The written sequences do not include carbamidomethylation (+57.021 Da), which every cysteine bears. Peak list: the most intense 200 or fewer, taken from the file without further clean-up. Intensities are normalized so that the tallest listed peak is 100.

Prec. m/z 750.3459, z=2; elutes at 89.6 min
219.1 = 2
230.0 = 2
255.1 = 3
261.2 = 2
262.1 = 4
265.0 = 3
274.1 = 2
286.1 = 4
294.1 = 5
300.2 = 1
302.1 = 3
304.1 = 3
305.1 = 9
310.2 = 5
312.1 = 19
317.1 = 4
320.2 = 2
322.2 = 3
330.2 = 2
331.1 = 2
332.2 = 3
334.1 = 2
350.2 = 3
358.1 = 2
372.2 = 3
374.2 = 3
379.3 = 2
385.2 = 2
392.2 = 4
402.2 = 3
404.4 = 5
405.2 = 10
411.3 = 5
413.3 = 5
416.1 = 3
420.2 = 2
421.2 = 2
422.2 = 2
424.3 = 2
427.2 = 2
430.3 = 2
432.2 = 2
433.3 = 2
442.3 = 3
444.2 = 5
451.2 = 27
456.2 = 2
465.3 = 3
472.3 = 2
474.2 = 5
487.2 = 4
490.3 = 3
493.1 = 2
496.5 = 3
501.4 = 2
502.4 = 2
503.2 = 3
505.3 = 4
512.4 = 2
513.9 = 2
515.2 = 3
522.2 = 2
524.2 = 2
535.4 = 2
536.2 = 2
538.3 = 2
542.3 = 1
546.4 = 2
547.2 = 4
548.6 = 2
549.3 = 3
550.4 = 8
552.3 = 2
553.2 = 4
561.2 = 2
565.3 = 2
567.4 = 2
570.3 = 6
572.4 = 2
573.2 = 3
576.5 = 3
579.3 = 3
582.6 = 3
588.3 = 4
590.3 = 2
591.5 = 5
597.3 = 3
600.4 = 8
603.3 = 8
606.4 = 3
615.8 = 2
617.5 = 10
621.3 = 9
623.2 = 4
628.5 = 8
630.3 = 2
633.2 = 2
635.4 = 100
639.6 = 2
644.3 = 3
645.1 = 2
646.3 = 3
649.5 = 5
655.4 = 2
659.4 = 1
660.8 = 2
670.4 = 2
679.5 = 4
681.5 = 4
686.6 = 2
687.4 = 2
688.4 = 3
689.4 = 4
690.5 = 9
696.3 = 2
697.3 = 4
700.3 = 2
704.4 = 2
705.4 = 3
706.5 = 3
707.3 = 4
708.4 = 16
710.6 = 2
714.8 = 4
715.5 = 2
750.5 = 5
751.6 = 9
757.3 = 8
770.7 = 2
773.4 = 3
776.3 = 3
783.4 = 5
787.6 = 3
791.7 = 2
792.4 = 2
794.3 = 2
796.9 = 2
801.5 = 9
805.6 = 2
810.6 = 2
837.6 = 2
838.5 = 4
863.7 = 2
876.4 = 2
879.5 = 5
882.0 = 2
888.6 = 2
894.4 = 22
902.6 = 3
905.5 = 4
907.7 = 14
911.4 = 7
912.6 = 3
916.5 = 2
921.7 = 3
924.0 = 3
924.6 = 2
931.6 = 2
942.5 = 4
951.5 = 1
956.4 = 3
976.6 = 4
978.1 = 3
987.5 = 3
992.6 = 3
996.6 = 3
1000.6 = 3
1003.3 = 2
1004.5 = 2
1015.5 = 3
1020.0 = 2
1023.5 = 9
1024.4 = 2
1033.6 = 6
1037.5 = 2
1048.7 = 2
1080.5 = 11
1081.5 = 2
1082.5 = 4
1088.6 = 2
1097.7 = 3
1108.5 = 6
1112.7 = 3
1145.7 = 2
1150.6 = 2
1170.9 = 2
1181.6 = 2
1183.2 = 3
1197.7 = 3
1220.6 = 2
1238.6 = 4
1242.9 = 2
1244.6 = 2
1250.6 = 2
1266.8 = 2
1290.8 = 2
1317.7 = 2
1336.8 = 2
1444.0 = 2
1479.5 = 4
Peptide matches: {"FNGTGEGESAVFER": "99%"}
Mods: none | Chemical formula: C64H94N18O24 | Mass error: +5.6 ppm | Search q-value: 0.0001 | Residues whose order the peaks leave open: F1-N2, G7-E8, E13-R14
What each peak is: b2 (262.1) | b3-NH3 (302.1) | y2 (304.1) | a4 (392.2) | b4-H2O (402.2) | b4 (420.2) | y3 (451.2) | y4 (550.4) | b6-H2O (588.3) | y5-H2O (603.3) | y5 (621.3) | a7 (635.4) | b7-NH3 (646.3) | y6 (708.4) | y8-H2O (876.4) | y8 (894.4) | y9 (1023.5) | y9 M+1 (1024.4) | y10 (1080.5) | y10 M+1 (1081.5) | y11 (1181.6) | y12 (1238.6)

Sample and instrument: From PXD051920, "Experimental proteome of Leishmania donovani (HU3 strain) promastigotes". Taxon: Leishmania donovani. Deep proteome profiling of Leishmania donovani HU3 promastigotes used for proteogenomic re-annotation of the genome, including new protein-coding genes, N-terminal extensions and post-translational modifications. A single cultured sample was digested by different procedures (S-Trap or in-gel, trypsin or chymotrypsin) and analysed by LC-MS/MS; there are no experimental groups. Sample details: strain: HU3; material: promastigote cells; time: mid-logarithmic growth phase; medium: RPMI with 10% fetal bovine serum and hemin. Digestion: trypsin. The spectra were recorded on LTQ Orbitrap Velos. Fragment m/z values are accurate only to about 0.5.